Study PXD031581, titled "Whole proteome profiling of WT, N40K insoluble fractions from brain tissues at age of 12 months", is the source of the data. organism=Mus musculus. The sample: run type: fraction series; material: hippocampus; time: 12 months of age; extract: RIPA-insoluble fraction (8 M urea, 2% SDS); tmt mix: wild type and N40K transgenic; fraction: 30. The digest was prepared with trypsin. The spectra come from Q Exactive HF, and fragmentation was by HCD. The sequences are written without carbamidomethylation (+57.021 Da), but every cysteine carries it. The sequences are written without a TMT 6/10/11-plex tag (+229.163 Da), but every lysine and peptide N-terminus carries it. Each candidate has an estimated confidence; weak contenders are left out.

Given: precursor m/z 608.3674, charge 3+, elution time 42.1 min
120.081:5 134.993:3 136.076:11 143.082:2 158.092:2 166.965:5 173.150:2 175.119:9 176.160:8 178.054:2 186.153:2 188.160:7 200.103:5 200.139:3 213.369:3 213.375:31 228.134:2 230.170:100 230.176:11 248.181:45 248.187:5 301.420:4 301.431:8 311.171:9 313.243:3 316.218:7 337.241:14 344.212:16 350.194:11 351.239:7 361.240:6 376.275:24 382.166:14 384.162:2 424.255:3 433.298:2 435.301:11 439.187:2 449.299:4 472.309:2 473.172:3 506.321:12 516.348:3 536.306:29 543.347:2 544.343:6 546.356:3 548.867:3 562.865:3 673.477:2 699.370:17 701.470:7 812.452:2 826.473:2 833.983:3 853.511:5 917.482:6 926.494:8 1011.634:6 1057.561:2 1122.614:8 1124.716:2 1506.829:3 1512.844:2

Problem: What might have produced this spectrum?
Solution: NKPVNLYCK, near certain

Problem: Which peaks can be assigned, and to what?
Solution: {"y1": 376.28, "y2": 536.31, "y3": 699.37, "y4": 812.45, "y5": 926.49, "y7": 1122.61, "b1": 344.21, "b2": 701.47, "b2^2": 351.24, "b4^2": 449.30, "b5": 1011.63, "b5^2": 506.32, "b6": 1124.72, "b6^2": 562.87, "a1": 316.22, "a2": 673.48, "int(PVN)": 311.17, "int(PVNL)": 424.26, "imm. Y": 136.08, "whole tag": 230.17}